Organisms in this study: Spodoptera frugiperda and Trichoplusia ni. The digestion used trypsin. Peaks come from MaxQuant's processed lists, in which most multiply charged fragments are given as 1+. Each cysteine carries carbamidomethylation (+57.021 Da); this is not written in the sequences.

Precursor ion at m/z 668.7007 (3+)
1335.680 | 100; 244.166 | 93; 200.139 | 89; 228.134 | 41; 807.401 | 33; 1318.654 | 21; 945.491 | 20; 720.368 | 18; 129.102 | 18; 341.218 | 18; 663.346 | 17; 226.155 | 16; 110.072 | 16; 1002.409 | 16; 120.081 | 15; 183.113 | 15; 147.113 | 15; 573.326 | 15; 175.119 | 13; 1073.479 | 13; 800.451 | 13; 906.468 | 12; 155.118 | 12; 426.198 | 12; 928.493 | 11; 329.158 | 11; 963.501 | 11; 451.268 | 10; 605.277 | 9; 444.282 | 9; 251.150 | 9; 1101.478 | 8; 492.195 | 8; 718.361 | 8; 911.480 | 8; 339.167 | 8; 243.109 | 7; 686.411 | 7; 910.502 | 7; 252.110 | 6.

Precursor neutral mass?
Evaluating 3 × (m/z − 1.00728) gives 2003.080 Da.

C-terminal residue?
Lysine, K.

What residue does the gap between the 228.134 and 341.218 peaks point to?
Spacing 113.084 -> leucine or isoleucine (L/I), residue mass 113.084.

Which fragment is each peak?
110.072  H immonium
129.102  y1-H2O
147.113  y1
200.139  a2
226.155  y2-H2O
228.134  b2
243.109  QN internal
244.166  y2
251.150  IH internal
252.110  HN internal
341.218  b3
444.282  y4
573.326  y5
686.411  y6
800.451  y7
910.502  y8-H2O
911.480  y8-NH3
945.491  b9-H2O
963.501  b9

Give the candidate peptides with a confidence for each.
NLIIHNNGSIQNIESIPK (confidence 0.99)

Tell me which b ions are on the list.
b2, b3 and b9.

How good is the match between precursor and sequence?
A theoretical m/z of 668.7006 puts the error at +0.1 ppm.